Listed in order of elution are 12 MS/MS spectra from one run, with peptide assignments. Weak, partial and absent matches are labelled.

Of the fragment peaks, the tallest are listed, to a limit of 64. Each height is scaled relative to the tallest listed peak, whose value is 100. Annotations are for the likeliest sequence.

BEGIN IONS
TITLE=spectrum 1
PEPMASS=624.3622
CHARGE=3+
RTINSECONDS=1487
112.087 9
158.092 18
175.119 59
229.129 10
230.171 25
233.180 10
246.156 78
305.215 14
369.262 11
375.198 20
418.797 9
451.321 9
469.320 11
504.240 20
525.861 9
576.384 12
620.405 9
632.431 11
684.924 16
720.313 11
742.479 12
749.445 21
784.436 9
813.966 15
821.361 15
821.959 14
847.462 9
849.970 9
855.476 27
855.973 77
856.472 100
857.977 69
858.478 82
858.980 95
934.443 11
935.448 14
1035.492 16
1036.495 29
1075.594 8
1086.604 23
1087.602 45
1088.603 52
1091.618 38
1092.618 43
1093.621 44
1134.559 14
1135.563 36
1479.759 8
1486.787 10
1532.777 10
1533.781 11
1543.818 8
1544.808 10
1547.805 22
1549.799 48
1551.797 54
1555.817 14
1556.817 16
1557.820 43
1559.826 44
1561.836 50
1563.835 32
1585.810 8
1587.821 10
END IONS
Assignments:
  175.119 y1
  246.156 y2
  375.198 y3
  504.240 y4
  158.092 y1-NH3
  229.129 y2-NH3
  112.087 immonium R-NH3
  305.215 cleaved tag
Peptide candidates: {"(tmtpro)-LRMK(tmtpro)TEEEAR": "75%", "anything else": "25%"}

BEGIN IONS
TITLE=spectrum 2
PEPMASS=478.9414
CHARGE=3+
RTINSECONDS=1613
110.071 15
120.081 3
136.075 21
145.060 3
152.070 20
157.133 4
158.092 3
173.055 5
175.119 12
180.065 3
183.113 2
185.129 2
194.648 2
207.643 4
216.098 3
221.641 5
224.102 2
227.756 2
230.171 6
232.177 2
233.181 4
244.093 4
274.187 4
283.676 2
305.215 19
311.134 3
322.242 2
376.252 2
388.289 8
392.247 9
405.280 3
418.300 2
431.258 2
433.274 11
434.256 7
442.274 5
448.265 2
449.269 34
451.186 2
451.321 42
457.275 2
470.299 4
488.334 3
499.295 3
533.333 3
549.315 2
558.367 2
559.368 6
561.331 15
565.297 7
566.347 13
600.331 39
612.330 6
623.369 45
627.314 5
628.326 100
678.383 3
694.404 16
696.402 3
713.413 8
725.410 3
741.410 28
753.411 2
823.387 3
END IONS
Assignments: none
Peptide candidates: no reliable match

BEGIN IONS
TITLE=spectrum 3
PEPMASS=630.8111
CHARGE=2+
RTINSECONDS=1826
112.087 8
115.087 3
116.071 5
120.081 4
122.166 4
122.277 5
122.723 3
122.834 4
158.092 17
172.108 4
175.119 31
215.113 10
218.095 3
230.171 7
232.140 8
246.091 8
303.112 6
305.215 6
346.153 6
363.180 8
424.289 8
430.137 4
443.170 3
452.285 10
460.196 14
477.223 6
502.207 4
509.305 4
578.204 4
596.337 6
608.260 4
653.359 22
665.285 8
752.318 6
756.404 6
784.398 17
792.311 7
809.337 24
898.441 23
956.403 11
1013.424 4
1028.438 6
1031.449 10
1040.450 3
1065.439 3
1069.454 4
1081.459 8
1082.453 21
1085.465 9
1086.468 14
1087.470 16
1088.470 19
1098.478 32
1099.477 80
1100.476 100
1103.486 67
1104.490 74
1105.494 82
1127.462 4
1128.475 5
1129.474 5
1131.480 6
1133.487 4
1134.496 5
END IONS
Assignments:
  175.119 y1
  232.140 y2
  363.180 y3
  477.223 y4
  608.260 y5
  665.285 y6
  752.318 y7
  809.337 y8
  452.285 b1
  509.305 b2
  596.337 b3
  653.359 b4
  784.398 b5
  898.441 b6
  158.092 y1-NH3
  215.113 y2-NH3
  346.153 y3-NH3
  460.196 y4-NH3
  792.311 y8-NH3
  424.289 a1
  756.404 a5
  303.112 int. GMN
  112.087 immonium R-NH3
  120.081 immonium F
  305.215 cleaved tag
Peptide candidates: {"(tmtpro)-FGSGMNMGR": "99%"}
Calculated mass: 1259.6076 Da | Bonds covered: 8 of 8 | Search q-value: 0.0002

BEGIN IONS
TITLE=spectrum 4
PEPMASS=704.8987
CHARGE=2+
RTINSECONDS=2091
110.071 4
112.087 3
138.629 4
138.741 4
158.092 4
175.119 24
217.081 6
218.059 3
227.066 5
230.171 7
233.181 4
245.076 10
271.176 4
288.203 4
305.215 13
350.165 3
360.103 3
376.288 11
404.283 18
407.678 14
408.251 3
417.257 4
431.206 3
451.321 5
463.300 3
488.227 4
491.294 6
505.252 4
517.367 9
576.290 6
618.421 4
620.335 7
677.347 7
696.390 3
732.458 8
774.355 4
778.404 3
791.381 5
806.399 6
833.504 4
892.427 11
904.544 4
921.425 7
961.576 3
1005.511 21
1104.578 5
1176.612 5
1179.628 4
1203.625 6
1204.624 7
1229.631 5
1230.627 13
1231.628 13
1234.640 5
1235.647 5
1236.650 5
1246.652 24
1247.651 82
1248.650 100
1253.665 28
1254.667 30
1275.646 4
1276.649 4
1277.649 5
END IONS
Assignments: none
Peptide candidates: unassigned

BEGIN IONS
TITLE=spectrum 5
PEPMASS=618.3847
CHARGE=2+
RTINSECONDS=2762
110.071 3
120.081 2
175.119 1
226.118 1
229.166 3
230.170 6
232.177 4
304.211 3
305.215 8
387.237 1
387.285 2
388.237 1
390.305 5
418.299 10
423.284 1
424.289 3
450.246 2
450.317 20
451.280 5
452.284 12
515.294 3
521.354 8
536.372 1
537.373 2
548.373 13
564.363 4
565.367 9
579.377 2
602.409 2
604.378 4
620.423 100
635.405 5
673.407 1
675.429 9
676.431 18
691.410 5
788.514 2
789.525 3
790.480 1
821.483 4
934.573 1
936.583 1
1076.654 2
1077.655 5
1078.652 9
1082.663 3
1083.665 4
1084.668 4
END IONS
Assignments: none
Peptide candidates: unassigned

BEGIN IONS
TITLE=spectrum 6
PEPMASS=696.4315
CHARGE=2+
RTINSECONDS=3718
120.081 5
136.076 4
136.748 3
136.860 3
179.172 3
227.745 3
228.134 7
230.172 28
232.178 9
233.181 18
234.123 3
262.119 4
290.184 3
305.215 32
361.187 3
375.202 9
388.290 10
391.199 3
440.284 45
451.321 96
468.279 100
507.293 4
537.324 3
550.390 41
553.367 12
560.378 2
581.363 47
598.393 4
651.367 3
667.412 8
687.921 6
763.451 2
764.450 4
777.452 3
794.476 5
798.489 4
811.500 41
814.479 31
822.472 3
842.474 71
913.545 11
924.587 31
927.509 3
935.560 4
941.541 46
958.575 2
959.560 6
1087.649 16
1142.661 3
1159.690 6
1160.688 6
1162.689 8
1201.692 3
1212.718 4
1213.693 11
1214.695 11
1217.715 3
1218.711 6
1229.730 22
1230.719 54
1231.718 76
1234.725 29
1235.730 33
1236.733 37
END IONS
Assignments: none
Peptide candidates: unassigned

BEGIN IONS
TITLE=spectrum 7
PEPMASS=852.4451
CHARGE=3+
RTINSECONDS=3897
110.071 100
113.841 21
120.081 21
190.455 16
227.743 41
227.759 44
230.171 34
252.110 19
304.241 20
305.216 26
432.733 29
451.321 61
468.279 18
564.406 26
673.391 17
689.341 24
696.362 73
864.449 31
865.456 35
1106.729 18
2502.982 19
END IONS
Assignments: none
Peptide candidates: unassigned

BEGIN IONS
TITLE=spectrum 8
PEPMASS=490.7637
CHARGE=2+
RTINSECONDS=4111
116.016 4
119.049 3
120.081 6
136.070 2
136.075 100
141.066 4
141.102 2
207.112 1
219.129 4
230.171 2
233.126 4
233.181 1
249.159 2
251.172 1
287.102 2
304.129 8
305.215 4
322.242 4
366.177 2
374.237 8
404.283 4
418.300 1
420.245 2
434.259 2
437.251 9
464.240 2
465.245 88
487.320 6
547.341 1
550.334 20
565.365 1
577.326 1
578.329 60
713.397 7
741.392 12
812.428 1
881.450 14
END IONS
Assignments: none
Peptide candidates: not identified

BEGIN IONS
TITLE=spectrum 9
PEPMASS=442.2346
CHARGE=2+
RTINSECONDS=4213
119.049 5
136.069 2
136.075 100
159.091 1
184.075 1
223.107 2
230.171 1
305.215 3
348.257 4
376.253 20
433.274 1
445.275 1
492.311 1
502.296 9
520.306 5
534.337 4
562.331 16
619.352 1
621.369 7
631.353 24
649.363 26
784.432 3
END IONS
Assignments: none
Peptide candidates: none found

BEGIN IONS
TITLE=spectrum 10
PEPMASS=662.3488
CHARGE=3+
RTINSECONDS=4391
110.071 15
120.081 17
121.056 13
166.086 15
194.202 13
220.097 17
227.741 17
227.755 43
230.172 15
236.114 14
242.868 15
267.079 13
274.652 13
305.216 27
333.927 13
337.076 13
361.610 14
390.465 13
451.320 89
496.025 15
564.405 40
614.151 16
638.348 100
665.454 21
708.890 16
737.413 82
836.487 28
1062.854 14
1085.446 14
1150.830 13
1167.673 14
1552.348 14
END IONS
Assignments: none
Peptide candidates: no peptide assigned

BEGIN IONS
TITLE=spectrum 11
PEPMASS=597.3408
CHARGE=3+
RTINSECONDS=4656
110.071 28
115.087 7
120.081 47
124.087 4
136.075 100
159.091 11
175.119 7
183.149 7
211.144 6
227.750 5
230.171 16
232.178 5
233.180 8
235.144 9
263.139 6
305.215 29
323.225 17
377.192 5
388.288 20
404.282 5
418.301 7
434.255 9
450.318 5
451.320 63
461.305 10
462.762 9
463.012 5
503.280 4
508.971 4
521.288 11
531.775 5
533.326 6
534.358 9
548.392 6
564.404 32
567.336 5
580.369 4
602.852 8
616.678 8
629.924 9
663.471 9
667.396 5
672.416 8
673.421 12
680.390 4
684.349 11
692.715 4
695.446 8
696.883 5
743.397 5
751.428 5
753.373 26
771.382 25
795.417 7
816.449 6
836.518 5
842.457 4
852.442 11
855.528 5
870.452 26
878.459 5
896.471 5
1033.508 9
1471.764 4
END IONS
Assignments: none
Peptide candidates: none found

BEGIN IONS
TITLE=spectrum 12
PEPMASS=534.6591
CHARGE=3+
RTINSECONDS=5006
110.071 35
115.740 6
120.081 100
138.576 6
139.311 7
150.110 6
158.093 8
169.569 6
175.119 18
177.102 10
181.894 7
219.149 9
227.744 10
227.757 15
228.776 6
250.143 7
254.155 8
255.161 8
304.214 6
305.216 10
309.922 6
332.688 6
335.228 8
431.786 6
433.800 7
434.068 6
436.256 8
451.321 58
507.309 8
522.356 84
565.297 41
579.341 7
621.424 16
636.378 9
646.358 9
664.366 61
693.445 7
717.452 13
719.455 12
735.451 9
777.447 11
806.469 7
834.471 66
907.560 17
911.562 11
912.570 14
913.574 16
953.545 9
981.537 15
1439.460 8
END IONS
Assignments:
  451.321 y1
  522.356 y2
  621.424 y3
  436.256 b1
  565.297 b2
  664.366 b3
  777.447 b4
  834.471 b5
  981.537 b6
  646.358 b3-H2O
  636.378 a3
  953.545 a6
  120.081 immonium F
  305.216 cleaved tag
Peptide candidates: {"(tmtpro)-MEVLGFVAK(tmtpro)": "99%"}
Calculated mass: 1600.9508 Da | Bonds covered: 8 of 8 | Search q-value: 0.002

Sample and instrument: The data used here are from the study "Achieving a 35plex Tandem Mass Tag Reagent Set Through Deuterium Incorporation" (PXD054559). The sample under study is from Homo sapiens. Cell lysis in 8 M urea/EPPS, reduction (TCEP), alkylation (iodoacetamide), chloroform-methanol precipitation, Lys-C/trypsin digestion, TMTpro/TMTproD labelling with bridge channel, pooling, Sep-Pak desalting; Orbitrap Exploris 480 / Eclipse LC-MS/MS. Recorded for this sample: material: cells. Protease: trypsin. The fragments were produced by HCD.